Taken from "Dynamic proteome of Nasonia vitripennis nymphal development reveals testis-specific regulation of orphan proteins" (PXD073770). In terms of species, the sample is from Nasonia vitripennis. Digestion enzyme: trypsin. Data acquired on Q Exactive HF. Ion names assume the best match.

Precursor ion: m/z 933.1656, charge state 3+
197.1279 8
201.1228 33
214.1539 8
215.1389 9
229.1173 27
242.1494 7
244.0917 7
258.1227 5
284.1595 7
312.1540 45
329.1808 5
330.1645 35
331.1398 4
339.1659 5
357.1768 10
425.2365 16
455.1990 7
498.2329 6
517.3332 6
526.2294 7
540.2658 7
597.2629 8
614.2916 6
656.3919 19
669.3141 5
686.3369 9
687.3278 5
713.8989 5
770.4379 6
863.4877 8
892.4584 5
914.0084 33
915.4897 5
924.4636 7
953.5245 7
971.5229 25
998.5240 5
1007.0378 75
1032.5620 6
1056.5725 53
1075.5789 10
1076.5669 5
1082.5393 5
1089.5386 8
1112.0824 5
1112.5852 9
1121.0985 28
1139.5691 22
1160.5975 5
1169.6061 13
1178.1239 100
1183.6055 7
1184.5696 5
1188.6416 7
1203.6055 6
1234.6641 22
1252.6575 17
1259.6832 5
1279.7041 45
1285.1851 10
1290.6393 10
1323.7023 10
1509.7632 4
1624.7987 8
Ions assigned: 197.1279 LT-H2O internal; 201.1228 a2+; 215.1389 LT internal; 229.1173 b2+; 244.0917 NE internal; 312.1540 b3-H2O+; 329.1808 TIN internal; 330.1645 b3+; 339.1659 INE-H2O internal; 357.1768 INE internal; 425.2365 b4-H2O+; 540.2658 b5-NH3+; 656.3919 y11++; 669.3141 b6-NH3+; 686.3369 b6+; 713.8989 y12++; 770.4379 y13++; 863.4877 y14++; 914.0084 y15++; 971.5229 y16++; 998.5240 y17-NH3++; 1007.0378 y17++; 1056.5725 y18++; 1112.0824 b19++; 1112.5852 y19-NH3++; 1121.0985 y19++; 1169.6061 y20-NH3++; 1178.1239 y20++; 1203.6055 b21-NH3++; 1234.6641 y21++; 1252.6575 b22-H2O++; 1285.1851 y22++
Possible identities:
  DLTINEVADTWIDQERLPLVTVTR (firm)
Formula: C123H201N33O41 | Calculated monoisotopic mass: 2796.4658 Da | Intensity explained: 72% | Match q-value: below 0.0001 | Precursor neutral mass: 2796.475 Da | Stretches of unproven order: D1-L2, Q14-L19, V20-R24